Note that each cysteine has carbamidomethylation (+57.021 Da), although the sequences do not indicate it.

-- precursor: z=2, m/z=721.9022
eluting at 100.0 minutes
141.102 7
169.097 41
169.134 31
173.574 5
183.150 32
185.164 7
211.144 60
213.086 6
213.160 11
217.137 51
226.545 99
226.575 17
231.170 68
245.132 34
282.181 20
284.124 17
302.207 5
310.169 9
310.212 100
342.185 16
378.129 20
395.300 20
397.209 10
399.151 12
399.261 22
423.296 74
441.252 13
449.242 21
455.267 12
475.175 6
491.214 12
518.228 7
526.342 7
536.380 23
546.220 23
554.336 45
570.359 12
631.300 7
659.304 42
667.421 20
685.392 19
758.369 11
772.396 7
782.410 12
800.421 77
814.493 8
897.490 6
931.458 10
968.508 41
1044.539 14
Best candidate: IMPIVIFDDPAIV [50%]; else IMPIVIFDDPALV [50%]
Neutral mass: 1441.790 Da
What each peak is for the first candidate:
213.160	y2-18
217.137	a2
231.170	y2
245.132	b2
282.181	internal PAI
284.124	internal DPA
302.207	y3
310.212	internal PIV
342.185	b3
378.129	internal FDD
397.209	internal DPAI
399.151	internal DDPA
399.261	y4
423.296	internal PIVI
441.252	internal MPIV
455.267	b4
491.214	internal IFDD
526.342	a5
554.336	b5
667.421	b6
685.392	internal PIVIFD
758.369	y7-18
814.493	b7
1044.539	b9

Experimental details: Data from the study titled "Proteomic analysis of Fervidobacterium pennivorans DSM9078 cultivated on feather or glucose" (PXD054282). Taxon: Fervidobacterium pennivorans DSM 9078. Experimental condition: strain: DSM 9078; genome: CP003260. Proteins were subjected to digestion with trypsin. Measurements were performed with Orbitrap Exploris 480 as the instrument.